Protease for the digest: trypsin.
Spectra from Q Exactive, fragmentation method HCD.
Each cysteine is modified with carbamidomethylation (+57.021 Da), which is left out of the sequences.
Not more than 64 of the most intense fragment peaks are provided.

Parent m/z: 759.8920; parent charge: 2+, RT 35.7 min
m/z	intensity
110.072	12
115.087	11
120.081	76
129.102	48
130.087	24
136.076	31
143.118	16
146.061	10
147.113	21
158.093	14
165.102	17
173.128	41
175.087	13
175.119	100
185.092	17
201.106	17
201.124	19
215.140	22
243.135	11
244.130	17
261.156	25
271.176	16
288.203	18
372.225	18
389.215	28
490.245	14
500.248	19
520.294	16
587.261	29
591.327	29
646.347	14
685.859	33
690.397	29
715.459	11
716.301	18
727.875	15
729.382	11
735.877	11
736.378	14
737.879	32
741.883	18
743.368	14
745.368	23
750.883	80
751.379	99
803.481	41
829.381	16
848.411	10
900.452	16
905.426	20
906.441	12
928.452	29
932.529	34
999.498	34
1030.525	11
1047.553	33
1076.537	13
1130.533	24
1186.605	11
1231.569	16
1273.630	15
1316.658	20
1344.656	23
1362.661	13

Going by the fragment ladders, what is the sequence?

The precursor ion (m/z 759.8920, charge 2+) has a neutral mass of 1517.769 Da.

y ladder (C-terminus first), start = water + proton (19.018):
y1 175.119: +156.101 = R
y2 288.203: +113.084 = L/I
y4 520.294: +232.091 = perhaps M + T (order unknown)
y5 591.327: +71.033 = A
y6 690.397: +99.070 = V
y7 803.481: +113.084 = L/I
y8 932.529: +129.048 = E
y9 1047.553: +115.024 = D
Last y -> MH+ (whole peptide): 471.22 = a gap, not read here

b series (read from the N-terminus; start 1.007, a proton):
b 587.261: +586.254 = a gap, not read here
b 716.301: +129.040 = E
b 829.381: +113.080 = L/I
b 928.452: +99.071 = V
b 999.498: +71.046 = A
b 1130.533: +131.035 = M
b 1231.569: +101.036 = T
b 1344.656: +113.087 = L/I
From the last b ion to the whole peptide (MH+, less water): 156.11 = R

Putting the steps together: [471.22]DELVAMTLR. This is not a full sequence. I and L are not distinguished.

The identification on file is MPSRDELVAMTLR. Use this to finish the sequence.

MPSR accounts for the 471.22 gap (calc. 471.226).
Whole peptide: calculated 1517.769 Da, measured 1517.769.

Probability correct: 99%
Matched peaks:
  158.093 y1-NH3
  175.119 y1
  185.092 internal PS
  201.106 a2
  215.140 internal TL
  243.135 internal EL
  271.176 y2-NH3
  288.203 y2
  372.225 y3-NH3
  500.248 b9²⁺
  520.294 y4
  587.261 b5
  591.327 y5
  685.859 y12-NH3²⁺
  690.397 y6
  716.301 b6
  750.883 parent-H2O²⁺
  751.379 parent-NH3²⁺
  803.481 y7
  829.381 b7
  928.452 b8
  932.529 y8
  999.498 b9
  1030.525 y9-NH3
  1047.553 y9
  1130.533 b10
  1186.605 y10-NH3
  1231.569 b11
  1344.656 b12